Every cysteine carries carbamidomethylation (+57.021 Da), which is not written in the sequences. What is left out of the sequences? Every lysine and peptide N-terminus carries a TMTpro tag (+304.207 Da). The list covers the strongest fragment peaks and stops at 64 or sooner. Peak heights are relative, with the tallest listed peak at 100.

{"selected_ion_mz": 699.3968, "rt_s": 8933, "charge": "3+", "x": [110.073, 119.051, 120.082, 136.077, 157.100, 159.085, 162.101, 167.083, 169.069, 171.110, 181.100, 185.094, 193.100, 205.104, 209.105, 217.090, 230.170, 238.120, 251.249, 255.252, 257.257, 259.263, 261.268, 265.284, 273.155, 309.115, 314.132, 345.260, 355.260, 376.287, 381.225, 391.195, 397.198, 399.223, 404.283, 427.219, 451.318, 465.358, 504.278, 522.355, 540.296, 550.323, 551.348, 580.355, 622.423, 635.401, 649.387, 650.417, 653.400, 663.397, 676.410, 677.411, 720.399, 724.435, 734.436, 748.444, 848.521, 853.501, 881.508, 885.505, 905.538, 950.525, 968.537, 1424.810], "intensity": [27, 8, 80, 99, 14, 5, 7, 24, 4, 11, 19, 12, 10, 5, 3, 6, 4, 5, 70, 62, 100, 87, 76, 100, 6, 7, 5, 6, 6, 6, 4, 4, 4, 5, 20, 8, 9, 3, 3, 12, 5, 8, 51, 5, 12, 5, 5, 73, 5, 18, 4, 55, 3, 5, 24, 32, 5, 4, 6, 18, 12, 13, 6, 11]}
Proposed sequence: STGLAFSLYQAMAK (confidence 0.99)
Elemental formula: C83[13C]14H156N18[15N]4O26S | Precursor error: +2.5 ppm | Intensity explained: 22% | Bond coverage: 9 of 13 | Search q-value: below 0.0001 | Order taken from the database: S1-G3, L8-Q10
Fragment assignments: imm F at 120.082; imm Y at 136.077; y1 at 451.318; y2 at 522.355; b3 at 550.323; a4 at 635.401; y3 at 653.400; b4 at 663.397; y4 at 724.435; b5 at 734.436; b6 at 881.508; b7-H2O at 950.525; b7 at 968.537
Probable second peptide in the scan: VFVPTGYSAFPSEILHAPEK, 4+, precursor 700.14. Ions: b2 at 551.348; b3 at 650.417; y3 at 677.411; b5 at 848.521; y5 at 885.505; b6 at 905.538; y10 at 1424.810

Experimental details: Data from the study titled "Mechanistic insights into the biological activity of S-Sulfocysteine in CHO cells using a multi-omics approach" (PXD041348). The sample comes from Cricetulus griseus. The sample: run type: fraction series; strain: CHO-K1 GS; material: cells; extract: tryptic peptides, high pH reversed-phase fraction; fraction: fraction 4. Protein cleavage by trypsin. Acquired on timsTOF Pro.